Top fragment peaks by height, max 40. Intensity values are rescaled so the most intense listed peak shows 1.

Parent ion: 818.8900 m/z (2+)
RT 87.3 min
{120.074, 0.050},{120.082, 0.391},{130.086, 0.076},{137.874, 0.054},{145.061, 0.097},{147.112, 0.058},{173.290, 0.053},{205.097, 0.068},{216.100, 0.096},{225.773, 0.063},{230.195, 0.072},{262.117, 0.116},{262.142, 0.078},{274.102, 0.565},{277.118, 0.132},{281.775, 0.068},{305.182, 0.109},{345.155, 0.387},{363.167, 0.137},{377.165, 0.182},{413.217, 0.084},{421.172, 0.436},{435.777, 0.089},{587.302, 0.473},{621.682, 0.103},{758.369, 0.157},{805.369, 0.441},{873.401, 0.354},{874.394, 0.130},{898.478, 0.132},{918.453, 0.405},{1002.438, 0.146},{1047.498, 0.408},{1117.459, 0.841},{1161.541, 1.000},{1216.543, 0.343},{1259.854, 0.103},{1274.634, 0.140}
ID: FGGTINELNQEESAK 90%
Modifications: none
Elemental formula: C69H109N19O27
Cleavages seen: 9 of 14
Neutral mass: 1635.765 Da
Order not shown by the fragments: F1-G2, N9-E12, S13-A14
Labelled peaks:
1161.541 y10
805.369 y7
1047.498 y9
918.453 y8
120.082 immonium F
345.155 b4-H2O
1274.634 y11
363.167 b4
262.117 b3
305.182 y3
216.100 GGT internal
130.086 y1-NH3
205.097 b2
147.112 y1

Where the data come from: The sample: organism: Helicobacter pylori. Digestion: trypsin.